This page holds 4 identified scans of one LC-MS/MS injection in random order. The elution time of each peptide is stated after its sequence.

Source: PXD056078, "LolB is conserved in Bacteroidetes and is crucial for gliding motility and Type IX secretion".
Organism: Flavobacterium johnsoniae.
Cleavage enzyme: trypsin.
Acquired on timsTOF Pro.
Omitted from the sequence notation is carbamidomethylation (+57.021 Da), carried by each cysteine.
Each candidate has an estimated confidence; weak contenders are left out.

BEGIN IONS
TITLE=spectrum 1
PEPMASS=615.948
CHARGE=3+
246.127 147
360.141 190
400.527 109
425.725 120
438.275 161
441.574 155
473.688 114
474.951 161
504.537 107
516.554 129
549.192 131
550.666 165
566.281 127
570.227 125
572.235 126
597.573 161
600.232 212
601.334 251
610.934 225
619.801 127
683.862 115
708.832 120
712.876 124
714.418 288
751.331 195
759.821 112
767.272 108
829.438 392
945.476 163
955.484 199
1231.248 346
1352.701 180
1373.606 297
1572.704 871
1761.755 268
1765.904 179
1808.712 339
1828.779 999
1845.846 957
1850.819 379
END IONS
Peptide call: CLAQDEANDDLYYKK 0.99
Ion assignments:
246.127  a2
438.275  y3
570.227  b5-H2O
601.334  y4
714.418  y5
751.331  y12^2
829.438  y6
1373.606  y11
1572.704  y13
Elution time: 22.5 minutes

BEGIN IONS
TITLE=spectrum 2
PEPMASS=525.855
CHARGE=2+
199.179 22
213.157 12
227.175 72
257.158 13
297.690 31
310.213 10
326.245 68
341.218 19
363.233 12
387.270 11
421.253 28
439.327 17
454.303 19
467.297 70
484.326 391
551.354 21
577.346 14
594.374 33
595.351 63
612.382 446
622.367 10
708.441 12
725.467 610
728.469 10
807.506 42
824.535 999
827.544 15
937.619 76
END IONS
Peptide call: LIVIQPLVR 0.99
Ion assignments:
199.179  a2
227.175  b2
257.158  y2-NH3
310.213  internal PLV
326.245  b3
341.218  internal VIQ
363.233  y6^2
387.270  y3
439.327  b4
454.303  internal IVIQ
467.297  y4-NH3
484.326  y4
595.351  y5-NH3
612.382  y5
708.441  y6-NH3
725.467  y6
807.506  y7-NH3
824.535  y7
937.619  y8
Elution time: 47.2 minutes

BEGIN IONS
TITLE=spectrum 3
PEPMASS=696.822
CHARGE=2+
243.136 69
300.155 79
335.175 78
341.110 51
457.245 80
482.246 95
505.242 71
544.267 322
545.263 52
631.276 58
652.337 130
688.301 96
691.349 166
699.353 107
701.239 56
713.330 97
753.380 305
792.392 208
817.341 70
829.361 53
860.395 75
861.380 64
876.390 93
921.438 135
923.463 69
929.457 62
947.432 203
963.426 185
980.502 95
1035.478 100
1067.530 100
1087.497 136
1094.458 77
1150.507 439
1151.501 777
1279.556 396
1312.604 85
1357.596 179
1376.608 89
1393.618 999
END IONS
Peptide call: IEN(+0.98)NETFSYFK 0.95
Ion assignments:
243.136  b2
457.245  y3
631.276  y10-H2O^2
688.301  parent-NH3^2
691.349  y5
792.392  y6
921.438  y7
1035.478  y8
1150.507  y9
1279.556  y10
Elution time: 35.2 minutes

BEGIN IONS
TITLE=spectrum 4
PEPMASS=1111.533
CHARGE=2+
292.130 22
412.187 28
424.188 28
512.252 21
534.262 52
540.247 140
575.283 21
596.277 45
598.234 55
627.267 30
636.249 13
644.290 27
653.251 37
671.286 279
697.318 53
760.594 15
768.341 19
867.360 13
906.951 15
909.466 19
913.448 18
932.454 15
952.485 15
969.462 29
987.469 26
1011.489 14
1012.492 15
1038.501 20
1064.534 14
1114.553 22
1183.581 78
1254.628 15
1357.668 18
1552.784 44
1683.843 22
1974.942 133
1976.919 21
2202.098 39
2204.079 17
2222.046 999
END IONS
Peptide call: TFYQMPVTAATTNVYSWNK 0.99
Ion assignments:
412.187  b3
512.252  a4
534.262  y4
540.247  b4
671.286  b5
697.318  y5
768.341  b6
987.469  y17^2
1011.489  y8
1012.492  y8 isotope
1183.581  y10
1254.628  y11
2222.046  parent
Elution time: 44.9 minutes